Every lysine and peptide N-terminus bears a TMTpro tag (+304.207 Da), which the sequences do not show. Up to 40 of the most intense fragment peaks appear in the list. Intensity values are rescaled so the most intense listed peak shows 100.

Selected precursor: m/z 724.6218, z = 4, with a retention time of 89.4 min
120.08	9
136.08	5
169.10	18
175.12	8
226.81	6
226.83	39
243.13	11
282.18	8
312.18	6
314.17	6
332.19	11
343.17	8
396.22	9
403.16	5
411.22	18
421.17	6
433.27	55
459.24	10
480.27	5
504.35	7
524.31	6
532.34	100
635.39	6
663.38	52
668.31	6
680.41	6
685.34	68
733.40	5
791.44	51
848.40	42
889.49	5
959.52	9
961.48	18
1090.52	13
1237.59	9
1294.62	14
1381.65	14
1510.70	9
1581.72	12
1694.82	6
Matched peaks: b2 (532.34), y5 (685.34), b1 (433.27), b3 (663.38), b4 (791.44), y6 (848.40), int(PAIE) (411.22), int(PA) (169.10), y7 (961.48), y10 (1294.62), y11 (1381.65), y8 (1090.52), y13 (1581.72), int(IE) (243.13), y3 (459.24), b6 (959.52), y9 (1237.59), y12 (1510.70), immonium F (120.08), y1 (175.12), int(PAI) (282.18), y5++ (343.17), a2 (504.35), int(AIE) (314.17), a3 (635.39), y2 (312.18), y5-NH3 (668.31), int(PAIEL) (524.31), int(ESGF) (421.17), y14 (1694.82), immonium Y (136.08)
Suggested sequence: QVMQPAIELAESGFEIYPEFHR
Certainty: very high
Lower-ranked matches: none
Elemental formula: C126[13C]7H200N30[15N]2O38S
Matched intensity: 87%
Bonds covered: 18 of 21
Protein match: Glutathione hydrolase proenzyme (ggt, Q6MHR2)
Order taken from the database: P5-A6, I7-E8, P18-E19

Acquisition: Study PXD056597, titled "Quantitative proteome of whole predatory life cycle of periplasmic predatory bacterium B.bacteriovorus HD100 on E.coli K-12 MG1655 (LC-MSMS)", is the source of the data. Sample species: Bdellovibrio bacteriovorus HD100. Sample details: strain: HD100 and K-12 MG1655; material: cell pellet; genotype: wild type; medium: Ca/HEPES buffer. The proteins were cleaved with trypsin. The measurements were made on Orbitrap Fusion Lumos.